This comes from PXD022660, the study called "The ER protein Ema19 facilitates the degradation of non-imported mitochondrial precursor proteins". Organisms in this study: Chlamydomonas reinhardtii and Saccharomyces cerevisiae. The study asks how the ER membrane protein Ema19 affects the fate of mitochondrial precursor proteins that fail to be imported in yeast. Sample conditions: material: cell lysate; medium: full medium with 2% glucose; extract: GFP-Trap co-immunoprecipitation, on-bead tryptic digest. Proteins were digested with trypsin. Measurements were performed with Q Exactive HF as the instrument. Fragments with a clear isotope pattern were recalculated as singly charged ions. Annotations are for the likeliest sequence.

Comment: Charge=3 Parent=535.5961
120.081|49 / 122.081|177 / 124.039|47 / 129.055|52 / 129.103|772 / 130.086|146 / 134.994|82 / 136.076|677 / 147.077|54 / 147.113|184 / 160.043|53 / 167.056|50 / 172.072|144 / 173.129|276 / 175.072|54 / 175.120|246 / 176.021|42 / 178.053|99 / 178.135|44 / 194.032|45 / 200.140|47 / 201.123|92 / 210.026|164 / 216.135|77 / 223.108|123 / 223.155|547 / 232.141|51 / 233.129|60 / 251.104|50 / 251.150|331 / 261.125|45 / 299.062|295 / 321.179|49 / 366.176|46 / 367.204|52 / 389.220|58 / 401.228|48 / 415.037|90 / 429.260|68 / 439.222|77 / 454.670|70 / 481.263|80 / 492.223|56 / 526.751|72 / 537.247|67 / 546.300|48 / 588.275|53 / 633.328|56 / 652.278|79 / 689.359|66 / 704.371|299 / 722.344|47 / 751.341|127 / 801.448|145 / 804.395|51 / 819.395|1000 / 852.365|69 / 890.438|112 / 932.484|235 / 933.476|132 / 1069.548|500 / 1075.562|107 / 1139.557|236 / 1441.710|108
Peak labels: 175.120 [y1 +R], 537.247 [y4 +NM(+15.99)T], 652.278 [y5 +D], 751.341 [y6 +V], 1139.557 [y9 +PYK], 1441.710 [y12 +SSK], 251.104 [b2 +YS], 588.275 [y5-CH4SO], 1075.562 [y9-CH4SO], 223.108 [a2], 136.076 [immonium Y]
Putative peptide: YSSKPYKVDNM(+15.99)TR
Confidence: 0.99
Also possible: n/a
Calculated monoisotopic mass: 1603.7664 Da | Intensity explained: 20% | Bonds covered: 7 of 12 | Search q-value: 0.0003 | Protein match: 26S proteasome regulatory subunit RPN2 (RPN2, P32565) | Location: 861-873 | Species: Saccharomyces cerevisiae | Precursor neutral mass: 1603.766 Da | Order not fixed by the main ion series: S3-K4, P5-K7, N10-T12